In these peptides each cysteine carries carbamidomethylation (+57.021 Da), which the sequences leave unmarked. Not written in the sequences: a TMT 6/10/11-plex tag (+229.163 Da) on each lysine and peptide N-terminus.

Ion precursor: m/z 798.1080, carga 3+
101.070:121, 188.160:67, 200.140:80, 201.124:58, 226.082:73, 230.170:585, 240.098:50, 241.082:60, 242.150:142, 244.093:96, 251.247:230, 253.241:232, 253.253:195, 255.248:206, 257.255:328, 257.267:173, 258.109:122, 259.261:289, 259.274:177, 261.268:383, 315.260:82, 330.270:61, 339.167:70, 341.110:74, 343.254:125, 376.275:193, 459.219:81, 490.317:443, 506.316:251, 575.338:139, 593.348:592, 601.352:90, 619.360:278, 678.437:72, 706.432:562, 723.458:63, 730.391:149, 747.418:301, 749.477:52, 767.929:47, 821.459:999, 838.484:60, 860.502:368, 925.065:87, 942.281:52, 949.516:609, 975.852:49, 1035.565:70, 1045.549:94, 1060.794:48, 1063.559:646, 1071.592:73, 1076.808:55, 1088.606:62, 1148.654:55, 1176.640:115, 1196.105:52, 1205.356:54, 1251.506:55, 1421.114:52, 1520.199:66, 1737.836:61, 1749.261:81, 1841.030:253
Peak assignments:
ion	m/z
y1 +K	376.275
y2 +N	490.317
y3 +E	619.360
y4 +Q	747.418
y5 +L	860.502
y7 +EV	1088.606
b1 +L	343.254
b2 +Y	506.316
b3 +S	593.348
b4 +L	706.432
b5 +D	821.459
b6 +Q	949.516
b7 +N	1063.559
b8 +L	1176.640
y3-H2O	601.352
y4-NH3	730.391
y7-NH3	1071.592
b3-H2O	575.338
b7-H2O	1045.549
a1	315.260
a4	678.437
a7	1035.565
a8	1148.654
SL internal	201.124
QE-H2O internal	240.098
LQ internal	242.150
DQ internal	244.093
QE internal	258.109
immonium Q	101.070
whole tag	230.170
Proposed peptide: LYSLDQNLQEVLQENK, 0.99
Modified residues: only the fixed ones; Monoisotopic mass: 2391.3051 Da; Error: -1.2 ppm; Cleavages seen: 14 of 15; Protein match: Tax1-binding protein 1 (MGAL_10B091261, A0A8B6F9C3); Location: 212-227; Measured neutral mass: 2391.302 Da

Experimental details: The origin of the sample is Mytilus galloprovincialis. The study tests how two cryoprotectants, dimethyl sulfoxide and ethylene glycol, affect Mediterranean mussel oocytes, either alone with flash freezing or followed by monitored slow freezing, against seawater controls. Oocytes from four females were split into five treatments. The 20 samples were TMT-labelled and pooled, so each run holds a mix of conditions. Conditions of this sample: material: oocytes; multiplexed conditions: seawater control, DMSO 1.5 M, ethylene glycol 1.5 M, each cryoprotectant with flash freezing or monitored slow freezing; fraction: 5. For digestion, trypsin was used. Instrument | LTQ Orbitrap Elite.